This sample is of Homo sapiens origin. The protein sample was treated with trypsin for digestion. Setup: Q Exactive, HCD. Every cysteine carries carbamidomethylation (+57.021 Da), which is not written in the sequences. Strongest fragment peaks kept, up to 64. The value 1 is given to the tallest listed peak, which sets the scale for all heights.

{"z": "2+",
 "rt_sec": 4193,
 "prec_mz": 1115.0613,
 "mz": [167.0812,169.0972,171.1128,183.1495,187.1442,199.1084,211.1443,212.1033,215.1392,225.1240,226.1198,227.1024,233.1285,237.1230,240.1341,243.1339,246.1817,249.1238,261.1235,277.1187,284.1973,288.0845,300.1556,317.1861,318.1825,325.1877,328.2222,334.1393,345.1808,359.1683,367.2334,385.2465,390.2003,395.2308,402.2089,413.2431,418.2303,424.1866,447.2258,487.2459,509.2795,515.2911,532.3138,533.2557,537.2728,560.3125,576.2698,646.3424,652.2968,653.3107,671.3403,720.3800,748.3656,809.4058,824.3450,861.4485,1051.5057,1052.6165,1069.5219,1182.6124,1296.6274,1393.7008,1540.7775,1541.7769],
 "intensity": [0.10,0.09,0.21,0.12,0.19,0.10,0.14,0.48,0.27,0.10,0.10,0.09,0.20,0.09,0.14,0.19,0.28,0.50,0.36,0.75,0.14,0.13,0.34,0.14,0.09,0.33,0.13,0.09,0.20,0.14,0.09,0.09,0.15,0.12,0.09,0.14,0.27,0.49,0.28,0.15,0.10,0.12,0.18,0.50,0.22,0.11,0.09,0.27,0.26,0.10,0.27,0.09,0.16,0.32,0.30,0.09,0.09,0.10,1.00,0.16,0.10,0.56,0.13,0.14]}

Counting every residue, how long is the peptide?
Length: 19 residues.

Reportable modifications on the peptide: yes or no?
No.

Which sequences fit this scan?
#1 FELGLEFPNLPYYIDGDVK (secure)

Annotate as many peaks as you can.
- 171.1128: internal LG
- 183.1495: internal LP-CO
- 211.1443: internal LP
- 212.1033: internal PN
- 215.1392: internal EL-CO
- 225.1240: internal EL-H2O
- 233.1285: internal PY-CO
- 243.1339: internal EL
- 246.1817: y2
- 249.1238: a2
- 261.1235: internal PY
- 277.1187: b2
- 284.1973: internal LGL
- 288.0845: internal DGD
- 300.1556: internal ELG
- 325.1877: internal PNL
- 390.2003: b3
- 413.2431: internal ELGL
- 418.2303: y4
- 424.1866: internal PYY
- 447.2258: b4
- 532.3138: a5
- 533.2557: y5
- 537.2728: internal LPYY
- 560.3125: b5
- 646.3424: y6
- 652.2968: internal PYYID
- 671.3403: b6-H2O
- 748.3656: internal PNLPYY
- 809.4058: y7
- 1051.5057: y9-H2O
- 1069.5219: y9
- 1182.6124: y10
- 1393.7008: y12
- 1540.7775: y13
- 1541.7769: y13 13C

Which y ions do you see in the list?
y2, y4, y5, y6, y7, y9, y10, y12 and y13.

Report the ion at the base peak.
At m/z 1069.5219 the ion is y9, which denotes the last 9 residues (PYYIDGDVK), charge 1+.

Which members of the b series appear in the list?
b2, b3, b4 and b5.